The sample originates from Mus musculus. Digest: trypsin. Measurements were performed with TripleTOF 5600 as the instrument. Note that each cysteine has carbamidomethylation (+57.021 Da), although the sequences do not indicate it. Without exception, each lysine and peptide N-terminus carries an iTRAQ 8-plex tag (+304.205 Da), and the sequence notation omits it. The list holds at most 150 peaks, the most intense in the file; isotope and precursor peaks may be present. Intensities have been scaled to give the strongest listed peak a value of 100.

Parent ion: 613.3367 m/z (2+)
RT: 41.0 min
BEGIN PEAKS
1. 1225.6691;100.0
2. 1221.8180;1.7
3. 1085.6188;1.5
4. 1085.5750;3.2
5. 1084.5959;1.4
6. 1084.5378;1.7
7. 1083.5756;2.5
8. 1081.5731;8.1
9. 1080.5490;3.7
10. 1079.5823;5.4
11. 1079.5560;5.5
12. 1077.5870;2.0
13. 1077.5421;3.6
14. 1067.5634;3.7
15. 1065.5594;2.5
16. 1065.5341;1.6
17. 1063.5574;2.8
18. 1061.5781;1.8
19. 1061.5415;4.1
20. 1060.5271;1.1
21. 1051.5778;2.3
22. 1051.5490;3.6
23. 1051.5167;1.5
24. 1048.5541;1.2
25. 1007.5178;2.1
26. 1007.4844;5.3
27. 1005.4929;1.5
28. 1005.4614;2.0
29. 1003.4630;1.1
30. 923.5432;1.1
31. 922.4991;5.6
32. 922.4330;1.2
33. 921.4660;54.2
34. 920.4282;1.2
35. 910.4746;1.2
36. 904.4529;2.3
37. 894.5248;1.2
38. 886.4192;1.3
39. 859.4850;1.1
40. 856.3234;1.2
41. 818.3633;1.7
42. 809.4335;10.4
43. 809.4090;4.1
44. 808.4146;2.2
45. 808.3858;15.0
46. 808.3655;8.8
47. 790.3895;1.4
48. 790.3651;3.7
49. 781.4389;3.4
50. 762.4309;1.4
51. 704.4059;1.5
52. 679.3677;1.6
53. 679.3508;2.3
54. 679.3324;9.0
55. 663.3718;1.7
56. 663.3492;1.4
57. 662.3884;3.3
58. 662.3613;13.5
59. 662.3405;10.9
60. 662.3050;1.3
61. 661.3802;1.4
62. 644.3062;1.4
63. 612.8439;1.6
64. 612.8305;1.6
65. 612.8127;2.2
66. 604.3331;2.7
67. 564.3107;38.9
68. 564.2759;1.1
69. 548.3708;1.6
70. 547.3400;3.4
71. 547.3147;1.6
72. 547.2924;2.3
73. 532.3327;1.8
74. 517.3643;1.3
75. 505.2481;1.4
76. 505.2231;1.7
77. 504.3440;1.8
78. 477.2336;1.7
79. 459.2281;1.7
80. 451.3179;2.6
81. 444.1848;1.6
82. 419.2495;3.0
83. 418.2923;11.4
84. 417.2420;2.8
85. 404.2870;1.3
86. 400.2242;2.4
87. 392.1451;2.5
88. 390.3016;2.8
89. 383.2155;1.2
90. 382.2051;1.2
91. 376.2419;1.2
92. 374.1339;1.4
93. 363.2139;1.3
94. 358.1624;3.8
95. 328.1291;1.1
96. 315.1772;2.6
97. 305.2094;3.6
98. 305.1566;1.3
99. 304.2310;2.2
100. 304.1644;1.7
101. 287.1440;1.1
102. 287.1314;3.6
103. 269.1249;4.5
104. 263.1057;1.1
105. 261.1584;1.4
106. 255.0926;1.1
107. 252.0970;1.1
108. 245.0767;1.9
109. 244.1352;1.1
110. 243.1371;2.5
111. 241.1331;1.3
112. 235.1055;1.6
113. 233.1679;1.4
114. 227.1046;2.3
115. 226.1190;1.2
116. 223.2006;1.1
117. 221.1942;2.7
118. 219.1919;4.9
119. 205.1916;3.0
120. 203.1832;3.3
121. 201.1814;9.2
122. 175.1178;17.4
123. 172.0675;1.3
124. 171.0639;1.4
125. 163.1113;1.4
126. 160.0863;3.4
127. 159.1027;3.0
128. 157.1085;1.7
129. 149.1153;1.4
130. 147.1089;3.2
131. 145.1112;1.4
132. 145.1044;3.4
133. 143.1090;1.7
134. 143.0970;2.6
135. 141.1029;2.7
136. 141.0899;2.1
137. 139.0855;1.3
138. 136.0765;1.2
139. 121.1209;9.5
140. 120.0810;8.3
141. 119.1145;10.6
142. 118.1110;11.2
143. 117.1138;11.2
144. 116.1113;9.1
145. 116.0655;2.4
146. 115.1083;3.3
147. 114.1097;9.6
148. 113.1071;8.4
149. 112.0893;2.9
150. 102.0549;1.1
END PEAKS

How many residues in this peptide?
Its length is 7 residues.

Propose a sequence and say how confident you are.
IEDFLER
Chance of being right: 99%
Also possible: none

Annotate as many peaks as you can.
102.0549 is Imm-E | 113.1071 is reporter | 114.1097 is reporter | 115.1083 is reporter | 116.1113 is reporter | 117.1138 is reporter | 118.1110 is reporter | 119.1145 is reporter | 121.1209 is reporter | 157.1085 is y1-H2O | 175.1178 is y1 | 287.1314 is y2-NH3 | 304.1644 is y2 | 305.2094 is tag ion | 374.1339 is internal EDF-H2O | 390.3016 is a1 | 392.1451 is internal EDF | 400.2242 is y3-NH3 | 417.2420 is y3 | 418.2923 is b1 | 505.2231 is internal EDFL | 547.2924 is y4-NH3 | 547.3400 is b2 | 564.3107 is y4 | 604.3331 is parent-H2O(2+) | 662.3050 is y5-NH3 | 662.3613 is b3 | 679.3324 is y5 | 781.4389 is a4 | 790.3651 is y6-H2O | 808.3858 is y6 | 809.4335 is b4 | 922.4991 is b5 | 1051.5490 is b6 | 1225.6691 is parent